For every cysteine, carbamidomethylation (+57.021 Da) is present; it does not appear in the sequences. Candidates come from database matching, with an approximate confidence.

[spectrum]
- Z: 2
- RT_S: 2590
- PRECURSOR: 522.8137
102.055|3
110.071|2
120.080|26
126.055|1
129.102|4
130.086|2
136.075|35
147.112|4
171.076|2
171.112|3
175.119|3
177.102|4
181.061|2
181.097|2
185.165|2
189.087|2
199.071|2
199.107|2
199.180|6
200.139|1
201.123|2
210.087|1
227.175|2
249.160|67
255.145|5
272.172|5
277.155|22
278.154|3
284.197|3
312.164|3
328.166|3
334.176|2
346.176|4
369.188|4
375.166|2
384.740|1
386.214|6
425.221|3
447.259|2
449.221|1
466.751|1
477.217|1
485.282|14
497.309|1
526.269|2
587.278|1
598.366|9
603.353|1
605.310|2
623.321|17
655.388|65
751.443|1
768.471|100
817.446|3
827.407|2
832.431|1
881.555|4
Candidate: YIIGLVNPR 0.99
Modifications: none
Calculated mass: 1043.6128 Da
Precursor error: +0.1 ppm
Bond coverage: 8 of 8
Neutral mass: 1043.613 Da
Residues whose order the peaks leave open: none
Annotated peaks: y1 175.119; y2 272.172; y3 386.214; y4 485.282; y5 598.366; y6 655.388; y7 768.471; y7(2+) 384.740; y8 881.555; b2 277.155; b4 447.259; y2-NH3 255.145; y3-NH3 369.188; y7-NH3 751.443; a2 249.160; int. IG 171.112; int. II-CO 199.180; int. II 227.175; int. IIG 284.197; imm Y 136.075

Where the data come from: Recorded for this sample: organism: Dichocoenia stokesii; material: coral nubbin (tissue with skeleton). Digestion: trypsin. The spectra were recorded on Orbitrap Fusion Lumos.